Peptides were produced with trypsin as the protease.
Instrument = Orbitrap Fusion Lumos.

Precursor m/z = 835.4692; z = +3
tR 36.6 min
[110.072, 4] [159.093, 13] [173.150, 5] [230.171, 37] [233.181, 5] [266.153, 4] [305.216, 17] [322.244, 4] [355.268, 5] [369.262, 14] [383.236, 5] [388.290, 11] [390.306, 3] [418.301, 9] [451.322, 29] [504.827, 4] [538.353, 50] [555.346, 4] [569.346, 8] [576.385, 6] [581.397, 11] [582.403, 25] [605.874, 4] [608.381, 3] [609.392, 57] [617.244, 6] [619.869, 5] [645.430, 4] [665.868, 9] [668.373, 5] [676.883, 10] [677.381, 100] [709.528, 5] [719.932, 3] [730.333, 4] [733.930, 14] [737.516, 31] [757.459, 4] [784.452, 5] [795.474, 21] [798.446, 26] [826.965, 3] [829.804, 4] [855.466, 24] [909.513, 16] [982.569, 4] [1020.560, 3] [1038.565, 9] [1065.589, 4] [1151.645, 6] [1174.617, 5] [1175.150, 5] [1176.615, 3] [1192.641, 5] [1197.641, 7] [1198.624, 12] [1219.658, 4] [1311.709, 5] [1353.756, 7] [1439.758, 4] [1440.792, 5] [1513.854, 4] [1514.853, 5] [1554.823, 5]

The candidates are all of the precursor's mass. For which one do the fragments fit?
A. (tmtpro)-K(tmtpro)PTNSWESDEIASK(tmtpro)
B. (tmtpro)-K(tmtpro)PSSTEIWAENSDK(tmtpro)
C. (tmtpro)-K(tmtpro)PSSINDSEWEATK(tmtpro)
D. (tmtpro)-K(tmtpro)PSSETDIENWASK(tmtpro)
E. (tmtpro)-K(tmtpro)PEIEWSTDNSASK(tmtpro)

Choice D, (tmtpro)-K(tmtpro)PSSETDIENWASK(tmtpro). Matched b and y ions stand at 5 for A, 6 for B, 4 for C, 17 for D and 5 for E.

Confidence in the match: 99%
Annotation: W immonium (159.093) | whole tag (305.216) | b1(2+) (369.262) | y1 (451.322) | b4(2+) (504.827) | y2 (538.353) | b5(2+) (569.346) | y3 (609.392) | PSSETD internal (617.244) | b6(2+) (619.869) | b7-H2O(2+) (668.373) | b7(2+) (677.381) | a1 (709.528) | b8(2+) (733.930) | b1 (737.516) | y4 (795.474) | b9(2+) (798.446) | parent-NH3(3+) (829.804) | b10(2+) (855.466) | y5 (909.513) | y6-H2O (1020.560) | y6 (1038.565) | y7 (1151.645) | b7 (1353.756)